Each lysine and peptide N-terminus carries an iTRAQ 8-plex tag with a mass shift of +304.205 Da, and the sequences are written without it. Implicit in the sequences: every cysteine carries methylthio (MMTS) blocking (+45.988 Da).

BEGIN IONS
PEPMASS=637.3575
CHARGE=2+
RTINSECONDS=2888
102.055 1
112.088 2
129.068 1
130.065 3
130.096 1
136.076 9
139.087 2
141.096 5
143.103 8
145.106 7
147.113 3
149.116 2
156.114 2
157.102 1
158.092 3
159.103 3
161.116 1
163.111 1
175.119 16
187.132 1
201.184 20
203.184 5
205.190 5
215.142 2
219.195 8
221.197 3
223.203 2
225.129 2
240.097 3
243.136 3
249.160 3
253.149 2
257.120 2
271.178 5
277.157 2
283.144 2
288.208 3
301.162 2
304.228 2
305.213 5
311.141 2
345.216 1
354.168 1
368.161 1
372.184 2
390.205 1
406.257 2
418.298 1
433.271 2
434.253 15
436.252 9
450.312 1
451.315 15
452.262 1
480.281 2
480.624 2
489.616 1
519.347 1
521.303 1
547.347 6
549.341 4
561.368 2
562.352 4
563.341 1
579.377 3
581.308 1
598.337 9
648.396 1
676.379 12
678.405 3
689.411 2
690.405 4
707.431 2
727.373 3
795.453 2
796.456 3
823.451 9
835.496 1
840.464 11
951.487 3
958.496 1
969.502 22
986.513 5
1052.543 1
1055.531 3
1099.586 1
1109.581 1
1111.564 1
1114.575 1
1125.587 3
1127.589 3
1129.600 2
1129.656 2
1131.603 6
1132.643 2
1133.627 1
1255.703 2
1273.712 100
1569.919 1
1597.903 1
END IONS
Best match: ELEFYLR
Match confidence: confident, 99%
Modifications: only the fixed ones | Formula: C53[13C]7H92N13[15N]O16 | Mass error: -1.3 ppm | Explained intensity: 48% | Bond coverage: 6 of 6 | Protein match: Small ribosomal subunit protein eS8 (RPS8, P62241) | Measured neutral mass: 1272.700 Da | Order not fixed by the main ion series: none
Ion assignments: {"immonium E": 102.055, "immonium R-NH3": 112.088, "immonium Y": 136.076, "y1-NH3": 158.092, "y1": 175.119, "y2-NH3": 271.178, "y2": 288.208, "cleaved tag": 305.213, "internal-LEF": 390.205, "a1": 406.257, "b1": 434.253, "a2": 519.347, "b2": 547.347, "y4-NH3": 581.308, "y4": 598.337, "a3": 648.396, "b3": 676.379, "y5": 727.373, "a4": 795.453, "b4": 823.451, "y6": 840.464, "b5": 986.513, "b6": 1099.586, "parent": 1273.712}

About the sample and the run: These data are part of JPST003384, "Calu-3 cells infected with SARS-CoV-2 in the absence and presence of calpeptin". Sampled organism(s): Homo sapiens. Proteins were proteolysed with trypsin. Measured on TripleTOF 5600.